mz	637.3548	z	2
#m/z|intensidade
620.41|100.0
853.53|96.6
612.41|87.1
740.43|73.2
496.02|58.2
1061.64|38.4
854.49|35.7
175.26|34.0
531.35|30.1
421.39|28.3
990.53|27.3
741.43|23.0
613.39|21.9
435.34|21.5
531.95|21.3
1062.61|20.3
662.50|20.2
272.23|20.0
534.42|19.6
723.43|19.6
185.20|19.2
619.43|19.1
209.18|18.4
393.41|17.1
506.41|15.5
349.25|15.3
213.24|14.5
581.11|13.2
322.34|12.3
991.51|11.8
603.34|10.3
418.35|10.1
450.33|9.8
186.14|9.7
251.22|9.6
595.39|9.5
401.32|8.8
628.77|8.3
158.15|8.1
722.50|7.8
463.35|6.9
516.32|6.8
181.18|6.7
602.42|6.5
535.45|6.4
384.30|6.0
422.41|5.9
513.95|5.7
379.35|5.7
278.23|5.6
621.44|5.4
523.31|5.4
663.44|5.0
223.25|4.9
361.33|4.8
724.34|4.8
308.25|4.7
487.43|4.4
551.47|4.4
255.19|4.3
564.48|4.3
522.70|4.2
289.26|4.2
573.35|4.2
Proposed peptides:
1. LVAHLQPNPER [99%]
Modified residues: none
Elemental formula: C56H92N18O16
Monoisotopic mass: 1272.6939 Da
Share of listed intensity explained: 69%
Bonds covered: 8 of 10
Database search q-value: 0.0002
Precursor neutral mass: 1272.695 Da
Stretches of unproven order: P7-N8, P9-E10
Ions assigned: [(853.53, "y7"), (612.41, "y5"), (740.43, "y6"), (496.02, "y8++"), (1061.64, "y9"), (854.49, "y7 iso1"), (175.26, "y1"), (531.35, "y9++"), (421.39, "b4"), (990.53, "y8"), (741.43, "y6 iso1"), (613.39, "y5 iso1"), (1062.61, "y9 iso1"), (662.50, "b6"), (534.42, "b5"), (723.43, "y6-NH3"), (185.20, "a2"), (393.41, "a4"), (506.41, "a5"), (213.24, "b2"), (581.11, "y10++"), (991.51, "y8 iso1"), (418.35, "y7-H2O++"), (595.39, "y5-NH3"), (401.32, "y3"), (158.15, "y1-NH3"), (722.50, "y6-H2O"), (516.32, "b5-H2O"), (535.45, "b5 iso1"), (384.30, "y3-NH3"), (422.41, "b4 iso1"), (663.44, "b6 iso1"), (724.34, "y6-NH3 iso1")]

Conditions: An anaerobic enrichment culture dominated by Acetobacterium wieringae (with a minor Comamonas sp.) was grown on H2/bicarbonate with or without isoprene to find proteins involved in isoprene reduction to methylbutene. Label-free comparative metaproteomics of replicate cultures from both conditions was combined with metagenome-assembled genomes. The sample: organism: enrichment culture (Acetobacterium wieringae and Comamonas sp.); material: cells; medium: H2/bicarbonate minimal medium; treatment: no isoprene; time: 10 days. The proteins had been digested by trypsin. Which instrument and fragmentation? Orbitrap Fusion Lumos and HCD. Low-resolution MS/MS; allow 0.5 m/z on fragment masses.